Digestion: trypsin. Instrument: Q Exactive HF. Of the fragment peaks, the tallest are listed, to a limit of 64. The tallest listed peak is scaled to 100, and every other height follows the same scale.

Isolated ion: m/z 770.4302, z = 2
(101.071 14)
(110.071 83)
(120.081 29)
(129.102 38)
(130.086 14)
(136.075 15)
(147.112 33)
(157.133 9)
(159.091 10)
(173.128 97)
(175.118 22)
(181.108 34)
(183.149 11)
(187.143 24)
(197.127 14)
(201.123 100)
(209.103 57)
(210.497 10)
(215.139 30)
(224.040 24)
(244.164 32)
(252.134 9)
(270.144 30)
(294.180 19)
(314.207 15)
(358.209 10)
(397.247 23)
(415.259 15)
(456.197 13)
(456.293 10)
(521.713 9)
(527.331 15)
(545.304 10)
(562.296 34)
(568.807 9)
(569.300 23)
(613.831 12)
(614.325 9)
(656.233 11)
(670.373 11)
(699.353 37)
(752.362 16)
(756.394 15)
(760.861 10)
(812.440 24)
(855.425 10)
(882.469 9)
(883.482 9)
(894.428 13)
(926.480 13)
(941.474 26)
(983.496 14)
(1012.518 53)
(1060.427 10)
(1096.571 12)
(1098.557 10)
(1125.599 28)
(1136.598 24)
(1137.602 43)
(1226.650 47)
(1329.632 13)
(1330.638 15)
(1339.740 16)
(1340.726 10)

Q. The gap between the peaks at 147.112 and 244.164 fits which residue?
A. The peaks are 97.052 apart, matching proline (P) with residue mass 97.053.

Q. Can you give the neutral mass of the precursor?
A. (m/z − 1.00728) × 2 = 1538.846 Da.

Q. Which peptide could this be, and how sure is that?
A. TVITLAELHGFNPK
Chance of being right: 99%
Lower-ranked matches: none in contention

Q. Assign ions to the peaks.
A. 201.123: b2; 173.128: a2; 110.071: imm. H; 1012.518: y9; 1226.650: y11; 129.102: y1-H2O; 699.353: y6; 562.296: y5; 147.112: y1; 244.164: y2; 215.139: int IT; 120.081: imm. F; 1125.599: y10; 941.474: y8; 187.143: int IT-CO; 812.440: y7; 397.247: b4-H2O; 1339.740: y12; 415.259: b4; 314.207: b3; 130.086: y1-NH3; 197.127: int IT-H2O; 456.197: int HGFN; 613.831: y11(2+); 670.373: y12(2+); 358.209: y3

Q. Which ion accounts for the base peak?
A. You are looking at b2 at m/z 201.123, which corresponds to the first 2 residues (TV), charge 1+.